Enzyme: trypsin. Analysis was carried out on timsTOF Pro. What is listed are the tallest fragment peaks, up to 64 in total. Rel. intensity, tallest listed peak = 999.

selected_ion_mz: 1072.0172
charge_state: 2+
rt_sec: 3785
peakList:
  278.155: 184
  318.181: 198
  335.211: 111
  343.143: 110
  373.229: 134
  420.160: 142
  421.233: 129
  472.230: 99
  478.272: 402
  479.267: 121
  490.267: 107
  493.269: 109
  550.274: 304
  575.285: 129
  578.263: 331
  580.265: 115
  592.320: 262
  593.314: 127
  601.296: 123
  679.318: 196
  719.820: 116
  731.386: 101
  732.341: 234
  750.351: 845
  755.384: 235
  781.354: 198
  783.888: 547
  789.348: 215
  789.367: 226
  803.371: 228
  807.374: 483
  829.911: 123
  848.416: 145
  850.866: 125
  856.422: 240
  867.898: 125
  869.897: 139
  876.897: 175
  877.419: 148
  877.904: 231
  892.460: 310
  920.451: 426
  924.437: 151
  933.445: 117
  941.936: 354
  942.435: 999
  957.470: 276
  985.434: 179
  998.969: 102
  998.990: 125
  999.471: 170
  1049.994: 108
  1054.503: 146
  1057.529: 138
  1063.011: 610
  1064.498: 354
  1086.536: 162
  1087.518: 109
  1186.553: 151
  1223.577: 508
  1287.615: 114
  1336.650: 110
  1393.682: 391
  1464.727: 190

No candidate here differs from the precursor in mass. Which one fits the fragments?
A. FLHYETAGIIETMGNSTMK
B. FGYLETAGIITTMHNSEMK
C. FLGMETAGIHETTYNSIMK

(C)
In terms of matched b and y ions, the counts are 5 for A, 3 for B and 23 for C.

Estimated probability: 99%
Peak annotations:
| m/z | ion |
|---|---|
| 278.155 | y2 +MK |
| 478.272 | y4 +SI |
| 592.320 | y5 +N |
| 755.384 | y6 +Y |
| 856.422 | y7 +T |
| 957.470 | y8 +T |
| 1223.577 | y10 +HE |
| 1336.650 | y11 +I |
| 1393.682 | y12 +G |
| 1464.727 | y13 +A |
| 941.936 | y17²⁺ |
| 318.181 | b3 +FLG |
| 578.263 | b5 +ME |
| 679.318 | b6 +T |
| 750.351 | b7 +A |
| 807.374 | b8 +G |
| 920.451 | b9 +I |
| 1057.529 | b10 +H |
| 1186.553 | b11 +E |
| 1287.615 | b12 +T |
| 876.897 | b16²⁺ |
| 933.445 | b17²⁺ +I |
| 998.969 | b18²⁺ +M |
| 373.229 | y3-H2O |
| 575.285 | y5-NH3 |
| 732.341 | b7-H2O |
| 789.367 | b8-H2O |
| 867.898 | b16-H2O²⁺ |
| 924.437 | b17-H2O²⁺ |
| 550.274 | a5 |
| 892.460 | a9 |
| 1063.011 | p-H2O²⁺ |
| 999.471 | b18²⁺ 13C |